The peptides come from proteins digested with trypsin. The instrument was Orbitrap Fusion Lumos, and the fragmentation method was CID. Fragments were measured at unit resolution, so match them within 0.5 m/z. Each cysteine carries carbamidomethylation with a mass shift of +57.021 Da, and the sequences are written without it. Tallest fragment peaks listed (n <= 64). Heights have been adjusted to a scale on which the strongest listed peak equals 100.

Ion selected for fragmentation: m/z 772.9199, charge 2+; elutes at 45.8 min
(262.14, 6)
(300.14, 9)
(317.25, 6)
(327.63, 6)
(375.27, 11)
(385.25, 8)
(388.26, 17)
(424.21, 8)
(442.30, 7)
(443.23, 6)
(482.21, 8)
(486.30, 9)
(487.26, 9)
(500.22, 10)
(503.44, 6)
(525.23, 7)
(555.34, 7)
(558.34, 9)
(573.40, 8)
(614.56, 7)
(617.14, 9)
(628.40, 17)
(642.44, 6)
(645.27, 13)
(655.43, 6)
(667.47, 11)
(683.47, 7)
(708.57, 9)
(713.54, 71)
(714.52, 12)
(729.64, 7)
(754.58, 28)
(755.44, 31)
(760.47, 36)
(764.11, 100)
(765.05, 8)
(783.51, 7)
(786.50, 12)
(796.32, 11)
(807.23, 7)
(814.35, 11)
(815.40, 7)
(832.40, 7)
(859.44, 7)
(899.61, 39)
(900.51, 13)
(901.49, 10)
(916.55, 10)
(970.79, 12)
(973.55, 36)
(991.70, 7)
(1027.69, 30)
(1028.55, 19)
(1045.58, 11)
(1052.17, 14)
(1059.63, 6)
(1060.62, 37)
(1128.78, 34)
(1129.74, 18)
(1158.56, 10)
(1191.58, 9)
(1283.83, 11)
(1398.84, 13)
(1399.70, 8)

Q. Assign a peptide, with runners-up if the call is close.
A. ESTVTGAWPLKIDK
Probability correct: 99%

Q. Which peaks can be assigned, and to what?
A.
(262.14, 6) [y2]
(300.14, 9) [b3-H2O]
(317.25, 6) [n/a]
(327.63, 6) [n/a]
(375.27, 11) [y3]
(385.25, 8) [n/a]
(388.26, 17) [n/a]
(424.21, 8) [n/a]
(442.30, 7) [n/a]
(443.23, 6) [n/a]
(482.21, 8) [n/a]
(486.30, 9) [n/a]
(487.26, 9) [n/a]
(500.22, 10) [b5-H2O]
(503.44, 6) [y4]
(525.23, 7) [n/a]
(555.34, 7) [n/a]
(558.34, 9) [b6-NH3]
(573.40, 8) [n/a]
(614.56, 7) [y11++]
(617.14, 9) [n/a]
(628.40, 17) [b7-H2O]
(642.44, 6) [b12++]
(645.27, 13) [n/a]
(655.43, 6) [n/a]
(667.47, 11) [n/a]
(683.47, 7) [n/a]
(708.57, 9) [y13++]
(713.54, 71) [y6]
(714.52, 12) [y6 isotope]
(729.64, 7) [n/a]
(754.58, 28) [n/a]
(755.44, 31) [n/a]
(760.47, 36) [n/a]
(764.11, 100) [precursor-H2O++]
(765.05, 8) [n/a]
(783.51, 7) [n/a]
(786.50, 12) [n/a]
(796.32, 11) [n/a]
(807.23, 7) [n/a]
(814.35, 11) [n/a]
(815.40, 7) [n/a]
(832.40, 7) [b8]
(859.44, 7) [n/a]
(899.61, 39) [y7]
(900.51, 13) [y7 isotope]
(901.49, 10) [n/a]
(916.55, 10) [n/a]
(970.79, 12) [y8]
(973.55, 36) [n/a]
(991.70, 7) [n/a]
(1027.69, 30) [y9]
(1028.55, 19) [y9 isotope]
(1045.58, 11) [n/a]
(1052.17, 14) [n/a]
(1059.63, 6) [n/a]
(1060.62, 37) [n/a]
(1128.78, 34) [y10]
(1129.74, 18) [y10 isotope]
(1158.56, 10) [n/a]
(1191.58, 9) [n/a]
(1283.83, 11) [b12]
(1398.84, 13) [b13]
(1399.70, 8) [b13 isotope]

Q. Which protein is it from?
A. peptidylprolyl isomerase (H641_02498, U1GHW5), residues 76 to 89; number of other genes with the same peptide: 2.